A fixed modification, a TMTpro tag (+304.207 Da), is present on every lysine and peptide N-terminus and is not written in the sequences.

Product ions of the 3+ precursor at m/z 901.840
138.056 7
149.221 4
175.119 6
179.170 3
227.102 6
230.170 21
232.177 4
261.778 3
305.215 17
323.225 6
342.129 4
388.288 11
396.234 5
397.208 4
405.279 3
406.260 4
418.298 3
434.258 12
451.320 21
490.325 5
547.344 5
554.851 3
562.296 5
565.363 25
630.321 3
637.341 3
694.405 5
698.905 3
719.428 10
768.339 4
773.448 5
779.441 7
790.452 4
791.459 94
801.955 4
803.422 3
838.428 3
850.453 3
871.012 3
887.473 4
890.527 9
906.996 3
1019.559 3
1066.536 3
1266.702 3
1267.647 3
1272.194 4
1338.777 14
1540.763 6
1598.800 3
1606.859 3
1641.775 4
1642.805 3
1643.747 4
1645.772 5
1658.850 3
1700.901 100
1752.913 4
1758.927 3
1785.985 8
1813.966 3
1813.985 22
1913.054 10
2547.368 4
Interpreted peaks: 451.320 (y1 +K) | 565.363 (y2 +N) | 694.405 (y3 +E) | 791.459 (y4 +P) | 396.234 (y4^2) | 890.527 (y5 +V) | 434.258 (b1 +E) | 547.344 (b2 +L) | 490.325 (b3^2 +K) | 554.851 (b4^2 +E) | 1338.777 (b6 +TE) | 1700.901 (b9 +GW(+3.99)D) | 1813.985 (b10 +I) | 1913.054 (b11 +V) | 773.448 (y4-H2O) | 406.260 (a1) | 1785.985 (a10) | 227.102 (internal PE) | 305.215 (cleaved tag)
ID: ELKETEGW(+3.99)DIVPENK
Confidence: good
Modifications: oxidation to kynurenine on W8
Formula: C102[13C]21H198N22[15N]6O38
Backbone bonds with an ion: 11 of 14
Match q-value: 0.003
Observed mass: 2702.498 Da

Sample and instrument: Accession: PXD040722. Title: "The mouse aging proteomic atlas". Species sampled: Mus musculus. Conditions of this sample: strain: C57BL/6J; genotype: wild type; mixed in run: ages 6, 15, 24 and 30 months. The proteins were cleaved with trypsin. Instrument of acquisition: Orbitrap Fusion Lumos.